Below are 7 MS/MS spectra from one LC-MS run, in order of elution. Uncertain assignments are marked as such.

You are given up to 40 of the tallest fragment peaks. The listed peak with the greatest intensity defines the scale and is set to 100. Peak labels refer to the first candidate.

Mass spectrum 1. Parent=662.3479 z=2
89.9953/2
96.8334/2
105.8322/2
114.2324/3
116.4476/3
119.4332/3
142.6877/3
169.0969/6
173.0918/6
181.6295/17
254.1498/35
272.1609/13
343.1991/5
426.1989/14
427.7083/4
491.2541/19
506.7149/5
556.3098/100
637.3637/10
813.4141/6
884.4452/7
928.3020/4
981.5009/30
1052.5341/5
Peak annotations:
169.0969 → int AP
173.0918 → b2
254.1498 → b3-H2O
272.1609 → b3
343.1991 → b4
426.1989 → int PAAAD
491.2541 → y10^2
556.3098 → y5
813.4141 → y8
884.4452 → y9
981.5009 → y10
1052.5341 → y11
Match: ATVAPAAADPPSQK
Conf.: highly likely
Other candidates: nothing close

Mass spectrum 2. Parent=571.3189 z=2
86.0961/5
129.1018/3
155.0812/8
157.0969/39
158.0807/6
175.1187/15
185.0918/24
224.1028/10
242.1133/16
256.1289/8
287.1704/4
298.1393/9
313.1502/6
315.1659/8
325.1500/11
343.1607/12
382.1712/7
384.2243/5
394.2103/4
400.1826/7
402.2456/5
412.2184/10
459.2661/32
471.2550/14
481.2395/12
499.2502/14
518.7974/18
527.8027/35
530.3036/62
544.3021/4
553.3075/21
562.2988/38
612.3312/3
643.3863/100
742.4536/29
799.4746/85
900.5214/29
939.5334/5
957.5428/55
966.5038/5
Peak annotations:
86.0961 → imm L/I
155.0812 → int PG
157.0969 → a2
175.1187 → y1
185.0918 → b2
224.1028 → b3-H2O
242.1133 → b3
256.1289 → int PGT
313.1502 → int PGTG
315.1659 → a4
325.1500 → b4-H2O
343.1607 → b4
382.1712 → b5-H2O
400.1826 → b5
402.2456 → y4
412.2184 → int PGTGV
459.2661 → y5
471.2550 → a6
481.2395 → b6-H2O
499.2502 → b6
518.7974 → y12-H2O^2
527.8027 → y12^2
530.3036 → y6
612.3312 → b7
643.3863 → y7
742.4536 → y8
799.4746 → y9
900.5214 → y10
939.5334 → y11-H2O
957.5428 → y11
Match: SPGTGVIAGGAVR
Conf.: almost certain
Other candidates: nothing close

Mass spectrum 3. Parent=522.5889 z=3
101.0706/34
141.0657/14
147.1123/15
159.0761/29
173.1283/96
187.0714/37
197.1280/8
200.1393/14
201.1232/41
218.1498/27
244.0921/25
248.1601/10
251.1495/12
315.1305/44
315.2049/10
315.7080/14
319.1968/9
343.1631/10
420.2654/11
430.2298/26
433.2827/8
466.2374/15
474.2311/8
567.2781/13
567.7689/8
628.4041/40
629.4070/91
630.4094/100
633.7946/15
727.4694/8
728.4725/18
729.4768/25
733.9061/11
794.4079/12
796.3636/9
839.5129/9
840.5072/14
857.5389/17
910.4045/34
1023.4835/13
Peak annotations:
101.0706 → imm Q
147.1123 → y1
173.1283 → a2
200.1393 → y2-H2O
201.1232 → b2
218.1498 → y2
343.1631 → int VDQ
430.2298 → y4
567.2781 → y5
567.7689 → y10-NH3^2
633.7946 → y11^2
796.3636 → y7
910.4045 → y8
1023.4835 → y9
Match: SLVDQLNN[Deamidated]NHPDAK
Conf.: about even
Other candidates: SLVDQLNNN[Deamidated]HPDAK (about even); SLVDQLN[Deamidated]NNHPDAK (less likely)
The doubt is over which residue is modified.

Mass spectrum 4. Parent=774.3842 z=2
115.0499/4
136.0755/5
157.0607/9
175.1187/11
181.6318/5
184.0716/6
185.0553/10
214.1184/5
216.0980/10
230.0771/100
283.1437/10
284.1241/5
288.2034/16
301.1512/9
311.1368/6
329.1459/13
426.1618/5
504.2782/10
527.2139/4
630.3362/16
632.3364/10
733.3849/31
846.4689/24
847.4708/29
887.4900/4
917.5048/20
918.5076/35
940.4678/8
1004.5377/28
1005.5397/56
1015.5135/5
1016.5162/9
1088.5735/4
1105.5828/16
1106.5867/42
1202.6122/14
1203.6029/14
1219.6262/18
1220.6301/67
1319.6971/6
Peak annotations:
175.1187 → y1
214.1184 → int VN
216.0980 → int NT
230.0771 → b2
288.2034 → y2
301.1512 → a3
311.1368 → b3-H2O
329.1459 → b3
426.1618 → b4-NH3
504.2782 → y4
527.2139 → b5-NH3
632.3364 → y5
733.3849 → y6
846.4689 → y7
917.5048 → y8
1004.5377 → y9
1105.5828 → y10
1202.6122 → y11-NH3
1219.6262 → y11
Match: NN[Deamidated]VNTSALTQSEIR
Conf.: highly likely
Other candidates: N[Deamidated]NVNTSALTQSEIR (less likely)
The doubt is over which residue is modified.

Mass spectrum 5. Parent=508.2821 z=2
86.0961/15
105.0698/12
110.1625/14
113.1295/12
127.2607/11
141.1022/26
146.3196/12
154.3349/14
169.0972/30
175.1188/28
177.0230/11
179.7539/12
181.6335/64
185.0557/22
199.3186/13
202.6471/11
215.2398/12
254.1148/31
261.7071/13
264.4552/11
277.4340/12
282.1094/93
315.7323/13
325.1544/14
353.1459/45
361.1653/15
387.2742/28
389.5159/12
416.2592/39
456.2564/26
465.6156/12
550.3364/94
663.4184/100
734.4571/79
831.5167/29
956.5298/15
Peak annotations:
86.0961 → imm L/I
141.1022 → int PA-CO
169.0972 → int PA
175.1188 → y1
185.0557 → b2
254.1148 → a3
282.1094 → b3
353.1459 → b4
387.2742 → y3
416.2592 → y7^2
456.2564 → y8-NH3^2
550.3364 → y4
663.4184 → y5
734.4571 → y6
831.5167 → y7
Match: SN[Ammonia-loss]PALYVLR
Conf.: more likely than not
Other candidates: nothing close

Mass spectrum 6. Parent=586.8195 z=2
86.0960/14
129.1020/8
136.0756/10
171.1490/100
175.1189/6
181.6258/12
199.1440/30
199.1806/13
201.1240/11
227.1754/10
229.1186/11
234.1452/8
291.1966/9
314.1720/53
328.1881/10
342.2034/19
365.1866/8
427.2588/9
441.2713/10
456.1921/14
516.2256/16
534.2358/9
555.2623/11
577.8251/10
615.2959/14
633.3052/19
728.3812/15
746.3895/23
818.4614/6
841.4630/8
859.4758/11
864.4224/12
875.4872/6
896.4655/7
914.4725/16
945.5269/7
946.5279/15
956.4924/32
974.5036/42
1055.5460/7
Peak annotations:
86.0960 → imm L/I
129.1020 → y1-H2O
171.1490 → a2
199.1440 → b2
199.1806 → int LI-CO
201.1240 → int DL-CO
227.1754 → int LI
229.1186 → int DL
234.1452 → y2
314.1720 → b3
328.1881 → int VDL
342.2034 → int DLI
365.1866 → y6-NH3^2
427.2588 → b4
441.2713 → int VDLI
516.2256 → y4-H2O
534.2358 → y4
577.8251 → prec-H2O^2
615.2959 → y5-H2O
633.3052 → y5
728.3812 → y6-H2O
746.3895 → y6
841.4630 → y7-H2O
859.4758 → y7
956.4924 → y8-H2O
974.5036 → y8
1055.5460 → y9-H2O
Match: VVDLIVHM[Dioxidation]SK
Conf.: more likely than not
Other candidates: nothing close

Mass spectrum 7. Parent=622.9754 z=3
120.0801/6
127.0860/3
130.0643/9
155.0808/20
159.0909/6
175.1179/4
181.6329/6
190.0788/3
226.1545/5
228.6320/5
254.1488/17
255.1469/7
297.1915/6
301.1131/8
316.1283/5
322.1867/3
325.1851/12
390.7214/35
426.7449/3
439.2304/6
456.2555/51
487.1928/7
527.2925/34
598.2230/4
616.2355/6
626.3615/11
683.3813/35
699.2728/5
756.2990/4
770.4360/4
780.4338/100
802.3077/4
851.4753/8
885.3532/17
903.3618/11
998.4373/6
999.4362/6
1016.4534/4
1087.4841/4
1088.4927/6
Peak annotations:
127.0860 → int PG-CO
155.0808 → int PG
159.0909 → imm W
175.1179 → y1
228.6320 → y4^2
254.1488 → int PGV
255.1469 → y2-NH3
301.1131 → b3
316.1283 → int WE
325.1851 → int APGV
390.7214 → y8^2
439.2304 → y4-NH3
456.2555 → y4
487.1928 → b4
527.2925 → y5
598.2230 → b5-H2O
616.2355 → b5
626.3615 → y6
683.3813 → y7
780.4338 → y8
802.3077 → b6
851.4753 → y9
885.3532 → b7-H2O
903.3618 → b7
998.4373 → b8-H2O
999.4362 → b8-H2O+i
1016.4534 → b8
1087.4841 → b9
Match: N[Deamidated]GQWEWTLAPGVAPSPR
Conf.: almost certain
Other candidates: nothing close

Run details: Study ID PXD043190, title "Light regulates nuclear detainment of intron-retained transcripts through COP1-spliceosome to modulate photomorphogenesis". Organism: Arabidopsis thaliana. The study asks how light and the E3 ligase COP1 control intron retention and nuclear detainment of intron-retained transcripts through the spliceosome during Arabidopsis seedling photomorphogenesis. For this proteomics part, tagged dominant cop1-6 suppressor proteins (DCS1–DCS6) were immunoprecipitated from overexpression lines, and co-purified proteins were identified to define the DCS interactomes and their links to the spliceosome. Recorded for this sample: genotype: DCS3 overexpression (HA tag); treatment: immunoprecipitation bait DCS3 (HA tag). Proteolysis: trypsin. The spectra come from Orbitrap Fusion, and fragmentation was by HCD.